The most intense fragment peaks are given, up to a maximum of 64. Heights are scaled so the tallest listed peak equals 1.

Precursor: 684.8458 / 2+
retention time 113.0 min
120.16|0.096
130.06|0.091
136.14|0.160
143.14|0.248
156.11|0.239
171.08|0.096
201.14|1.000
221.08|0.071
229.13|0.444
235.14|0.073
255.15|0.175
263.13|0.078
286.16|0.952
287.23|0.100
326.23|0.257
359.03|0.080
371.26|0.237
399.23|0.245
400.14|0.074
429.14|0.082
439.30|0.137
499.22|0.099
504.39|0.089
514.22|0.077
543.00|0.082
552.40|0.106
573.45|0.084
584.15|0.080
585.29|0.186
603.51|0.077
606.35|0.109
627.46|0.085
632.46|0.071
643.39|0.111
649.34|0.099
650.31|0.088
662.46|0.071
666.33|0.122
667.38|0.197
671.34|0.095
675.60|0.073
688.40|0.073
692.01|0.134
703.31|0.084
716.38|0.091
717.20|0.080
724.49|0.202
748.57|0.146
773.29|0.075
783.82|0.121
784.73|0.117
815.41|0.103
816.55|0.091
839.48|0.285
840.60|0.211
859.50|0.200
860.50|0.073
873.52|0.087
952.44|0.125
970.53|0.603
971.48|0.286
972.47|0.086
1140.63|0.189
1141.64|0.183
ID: DIGIMDGDLLAVH
Est. probability: 99%
Elemental formula: C59H97N15O20S
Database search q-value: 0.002
Measured neutral mass: 1367.677 Da
Explained peaks: 156.11 -> y1; 255.15 -> y2; 326.23 -> y3; 439.30 -> y4; 552.40 -> y5; 667.38 -> y6; 724.49 -> y7; 839.48 -> y8; 970.53 -> y9; 1140.63 -> y11; 229.13 -> b2; 286.16 -> b3; 399.23 -> b4; 201.14 -> a2; 371.26 -> a4; 627.46 -> y12++ or b6-H2O; 400.14 -> b4 iso1; 971.48 -> y9 iso1

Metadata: Enzyme: trypsin. The instrument in this experiment was Orbitrap Fusion; ions were fragmented by HCD. Expect fragment mass errors of up to 0.5 m/z.